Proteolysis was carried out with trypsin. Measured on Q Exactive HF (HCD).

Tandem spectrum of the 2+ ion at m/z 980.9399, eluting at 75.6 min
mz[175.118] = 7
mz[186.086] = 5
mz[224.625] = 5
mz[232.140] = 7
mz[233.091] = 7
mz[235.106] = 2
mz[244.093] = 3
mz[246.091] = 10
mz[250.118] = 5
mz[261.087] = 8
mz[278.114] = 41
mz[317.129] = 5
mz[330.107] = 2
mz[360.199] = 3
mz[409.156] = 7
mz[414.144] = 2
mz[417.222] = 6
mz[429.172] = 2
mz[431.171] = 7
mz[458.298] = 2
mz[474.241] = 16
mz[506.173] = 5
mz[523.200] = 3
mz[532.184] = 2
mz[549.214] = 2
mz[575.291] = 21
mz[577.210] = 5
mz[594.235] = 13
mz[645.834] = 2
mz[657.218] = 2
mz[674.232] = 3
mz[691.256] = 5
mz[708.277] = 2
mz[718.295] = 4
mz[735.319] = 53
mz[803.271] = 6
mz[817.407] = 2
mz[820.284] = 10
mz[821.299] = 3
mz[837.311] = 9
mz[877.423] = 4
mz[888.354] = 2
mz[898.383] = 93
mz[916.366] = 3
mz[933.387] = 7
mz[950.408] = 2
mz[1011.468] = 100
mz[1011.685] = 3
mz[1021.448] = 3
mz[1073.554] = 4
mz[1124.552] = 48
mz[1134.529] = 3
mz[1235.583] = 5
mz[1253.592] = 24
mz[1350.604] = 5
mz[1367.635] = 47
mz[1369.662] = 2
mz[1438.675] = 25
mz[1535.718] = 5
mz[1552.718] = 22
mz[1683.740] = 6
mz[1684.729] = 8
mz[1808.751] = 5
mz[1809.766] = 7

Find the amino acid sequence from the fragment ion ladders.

The precursor sits at m/z 980.9399 with charge 2+, so the neutral mass is 1959.865 Da.

y ladder as read from the C-terminus, with water plus a proton (19.018) as the base:
y1 175.118: +156.100 = R
y2 232.140: +57.022 = G
y3 360.199: +128.059 = Q
y4 417.222: +57.023 = G
y5 474.241: +57.019 = G
y6 575.291: +101.050 = T
y7 735.319: +160.028 = C(+57.02)
y8 898.383: +163.064 = Y
y9 1011.468: +113.085 = L/I
y10 1124.552: +113.084 = L/I
y11 1253.592: +129.040 = E
y12 1367.635: +114.043 = N
y13 1438.675: +71.040 = A
y14 1552.718: +114.043 = N
y15 1683.740: +131.022 = M
From the final y ion to the full peptide (MH+): 277.13 = a gap, left open

With a proton (1.007) as the starting point, the b ladder from the N-terminus reads:
b2 278.114: +277.107 = a gap consistent with N + Y
b3 409.156: +131.042 = M
b4 523.200: +114.044 = N
b5 594.235: +71.035 = A
b6 708.277: +114.042 = N
b7 837.311: +129.034 = E
b8 950.408: +113.097 = L/I

Reading, N- to C-terminus: [gap 277.107]MNANELLYC[Carbamidomethyl]TGGQGR (unresolved stretches are given as masses). Each L may be isoleucine.

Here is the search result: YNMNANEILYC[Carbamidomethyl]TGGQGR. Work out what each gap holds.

277.107: YN, 277.106 by calculation
Total: 1959.857 Da calculated, 1959.865 Da from the precursor.

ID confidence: 99%
Labelled peaks:
mz,ion
175.118,y1 +R
232.140,y2 +G
360.199,y3 +Q
417.222,y4 +G
474.241,y5 +G
575.291,y6 +T
735.319,y7 +C[Carbamidomethyl]
898.383,y8 +Y
1011.468,y9 +L
1124.552,y10 +I
1253.592,y11 +E
1367.635,y12 +N
1438.675,y13 +A
1552.718,y14 +N
1683.740,y15 +M
278.114,b2 +YN
409.156,b3 +M
523.200,b4 +N
594.235,b5 +A
708.277,b6 +N
837.311,b7 +E
950.408,b8 +I
718.295,y7-NH3
1235.583,y11-H2O
1350.604,y12-NH3
261.087,b2-NH3
506.173,b4-NH3
577.210,b5-NH3
691.256,b6-NH3
820.284,b7-NH3
933.387,b8-NH3
250.118,a2
186.086,int(NA)
244.093,int(NE)
246.091,int(NM)
317.129,int(MNA)
429.172,int(NANE)
431.171,int(NMNA)
1684.729,y15 13C